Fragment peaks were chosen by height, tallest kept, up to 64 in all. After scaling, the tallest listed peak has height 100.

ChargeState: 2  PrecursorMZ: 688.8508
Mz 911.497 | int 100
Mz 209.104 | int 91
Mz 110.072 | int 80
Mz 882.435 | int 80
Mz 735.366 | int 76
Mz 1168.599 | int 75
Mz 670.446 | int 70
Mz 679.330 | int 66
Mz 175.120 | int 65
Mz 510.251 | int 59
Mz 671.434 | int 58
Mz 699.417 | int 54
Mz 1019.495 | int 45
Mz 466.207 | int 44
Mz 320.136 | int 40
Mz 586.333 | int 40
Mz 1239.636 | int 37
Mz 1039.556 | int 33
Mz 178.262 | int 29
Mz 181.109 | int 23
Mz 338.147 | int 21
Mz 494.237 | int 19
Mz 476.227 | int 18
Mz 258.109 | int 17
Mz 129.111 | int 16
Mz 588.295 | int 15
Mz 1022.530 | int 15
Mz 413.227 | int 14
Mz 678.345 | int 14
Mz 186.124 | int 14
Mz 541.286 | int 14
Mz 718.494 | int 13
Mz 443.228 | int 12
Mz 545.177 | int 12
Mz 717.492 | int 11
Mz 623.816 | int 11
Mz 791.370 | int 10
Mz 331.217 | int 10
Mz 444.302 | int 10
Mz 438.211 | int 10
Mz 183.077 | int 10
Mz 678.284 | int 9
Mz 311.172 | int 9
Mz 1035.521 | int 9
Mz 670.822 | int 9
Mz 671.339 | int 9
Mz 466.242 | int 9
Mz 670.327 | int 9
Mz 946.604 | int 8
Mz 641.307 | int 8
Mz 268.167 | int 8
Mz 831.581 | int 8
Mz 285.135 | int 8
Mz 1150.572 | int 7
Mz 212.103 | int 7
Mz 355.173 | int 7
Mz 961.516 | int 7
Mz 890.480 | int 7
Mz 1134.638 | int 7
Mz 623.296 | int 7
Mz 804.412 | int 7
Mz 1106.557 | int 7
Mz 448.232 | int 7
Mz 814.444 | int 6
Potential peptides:
1. HAEQPDIPGASVR - almost certain
Error: +1.9 ppm | Share of listed intensity explained: 48% | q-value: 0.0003 | Organism: Rhizobium etli | Residues whose order the peaks leave open: P8-V12
Ion assignments: 110.07 = H immonium; 175.12 = y1; 181.11 = a2; 209.10 = b2; 258.11 = int EQ; 268.17 = int IPG; 320.14 = b3-H2O; 338.15 = b3; 438.21 = a4; 466.21 = b4; 586.33 = y6; 678.28 = b6; 699.42 = y7; 791.37 = b7; 814.44 = y8; 911.50 = y9; 1022.53 = y10-NH3; 1039.56 = y10; 1168.60 = y11; 1239.64 = y12

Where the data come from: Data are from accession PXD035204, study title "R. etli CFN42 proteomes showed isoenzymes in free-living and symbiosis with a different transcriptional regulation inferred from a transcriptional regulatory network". Taxonomy: Rhizobium etli CFN 42. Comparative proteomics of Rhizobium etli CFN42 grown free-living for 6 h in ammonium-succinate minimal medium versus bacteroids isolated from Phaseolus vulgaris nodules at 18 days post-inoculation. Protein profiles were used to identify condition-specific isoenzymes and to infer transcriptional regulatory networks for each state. Sample conditions: strain: CFN42; material: free-living cells; setting: free-living culture; time: 6 h growth; medium: minimal medium with ammonium chloride and succinate. Enzyme used for proteolysis: trypsin. Acquisition details: instrument LTQ, fragmentation HCD.